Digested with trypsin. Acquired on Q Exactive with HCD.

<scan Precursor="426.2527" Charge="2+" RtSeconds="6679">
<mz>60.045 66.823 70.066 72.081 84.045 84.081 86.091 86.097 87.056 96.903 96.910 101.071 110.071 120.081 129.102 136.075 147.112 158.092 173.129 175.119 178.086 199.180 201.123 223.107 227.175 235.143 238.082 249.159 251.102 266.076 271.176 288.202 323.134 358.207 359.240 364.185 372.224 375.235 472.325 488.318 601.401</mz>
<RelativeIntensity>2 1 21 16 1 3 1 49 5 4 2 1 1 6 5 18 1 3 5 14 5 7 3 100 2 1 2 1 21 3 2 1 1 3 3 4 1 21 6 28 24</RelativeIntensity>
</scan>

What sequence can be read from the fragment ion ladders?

Precursor m/z = 426.2527, charge = 2+, neutral mass = 850.491 Da.

Take water plus a proton (19.018) as the start and read the y series from the C-terminus:
y1 175.119: +156.101 = R
y2 288.202: +113.083 = L/I
y3 375.235: +87.033 = S
y4 488.318: +113.083 = L/I
y5 601.401: +113.083 = L/I
Interval from the last y ion to the full peptide (MH+): 250.10 = a gap that could be S + Y

The b ions, taken from the N-terminus, build up from a proton (1.007):
b2 251.102: +250.095 = a gap that could be S + Y
b3 364.185: +113.083 = L/I

That gives {250.095}LLSLR; these steps do not settle the rest. L is written for L/I.

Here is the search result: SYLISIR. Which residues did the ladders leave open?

250.095: SY, 250.095 by calculation
Total: 850.491 Da calculated, 850.491 Da from the precursor.

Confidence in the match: almost certain
Fragment ions:
mz,ion
60.045,a1
86.097,Imm-L/I
136.075,Imm-Y
158.092,y1-17
173.129,internal IS-28
175.119,y1
199.180,internal LI-28
201.123,internal IS
223.107,a2
227.175,internal LI
251.102,b2
271.176,y2-17
288.202,y2
358.207,y3-17
364.185,b3
375.235,y3
488.318,y4
601.401,y5